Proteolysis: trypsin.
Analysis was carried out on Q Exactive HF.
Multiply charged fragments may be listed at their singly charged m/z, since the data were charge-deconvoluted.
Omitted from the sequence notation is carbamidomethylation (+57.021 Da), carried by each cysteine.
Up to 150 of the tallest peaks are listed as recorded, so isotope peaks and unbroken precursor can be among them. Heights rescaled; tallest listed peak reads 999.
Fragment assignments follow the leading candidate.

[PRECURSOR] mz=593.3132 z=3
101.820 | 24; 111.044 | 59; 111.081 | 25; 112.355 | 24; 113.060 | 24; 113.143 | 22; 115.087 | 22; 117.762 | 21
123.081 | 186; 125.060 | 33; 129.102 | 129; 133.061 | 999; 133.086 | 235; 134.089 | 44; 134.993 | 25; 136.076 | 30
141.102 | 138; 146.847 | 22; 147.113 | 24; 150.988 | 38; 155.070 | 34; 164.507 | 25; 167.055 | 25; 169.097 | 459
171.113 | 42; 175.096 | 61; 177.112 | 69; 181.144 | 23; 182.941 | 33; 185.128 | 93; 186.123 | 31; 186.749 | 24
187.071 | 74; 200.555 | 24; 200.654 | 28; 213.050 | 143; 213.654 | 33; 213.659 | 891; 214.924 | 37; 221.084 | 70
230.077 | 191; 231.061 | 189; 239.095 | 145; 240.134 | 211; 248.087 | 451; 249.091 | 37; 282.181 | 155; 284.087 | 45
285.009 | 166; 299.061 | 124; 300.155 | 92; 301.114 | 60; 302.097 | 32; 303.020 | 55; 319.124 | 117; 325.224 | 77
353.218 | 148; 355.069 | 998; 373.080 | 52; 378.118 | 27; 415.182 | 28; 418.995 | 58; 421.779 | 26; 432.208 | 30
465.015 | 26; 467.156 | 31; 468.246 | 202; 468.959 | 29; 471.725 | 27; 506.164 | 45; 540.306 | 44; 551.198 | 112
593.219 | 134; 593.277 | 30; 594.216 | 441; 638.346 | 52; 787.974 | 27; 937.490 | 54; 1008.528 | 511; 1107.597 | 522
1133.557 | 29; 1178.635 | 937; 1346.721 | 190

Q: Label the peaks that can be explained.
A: y1 = 133.06, b11 = 1178.64, b10 = 1107.60, b9 = 1008.53, AP internal = 169.10, y2 = 248.09, APA internal = 240.13, PALAD internal = 468.25, y2-18 = 230.08, b13 = 1346.72, y2-17 = 231.06, PAL internal = 282.18, APAL internal = 353.22, AP-28 internal = 141.10, y3 = 319.12, AL internal = 185.13, LAD internal = 300.16, AD internal = 187.07, y3-18 = 301.11, b8 = 937.49, b12^2+ = 638.35, VA internal = 171.11, y2 isotope = 249.09, y3-17 = 302.10, y4 = 432.21, y4-17 = 415.18

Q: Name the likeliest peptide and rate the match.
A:
1) KPTCHITVAVAPALADN	high

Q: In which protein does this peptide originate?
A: Large ribosomal subunit protein uL22 (rplV, P73315), residues 105 to 121.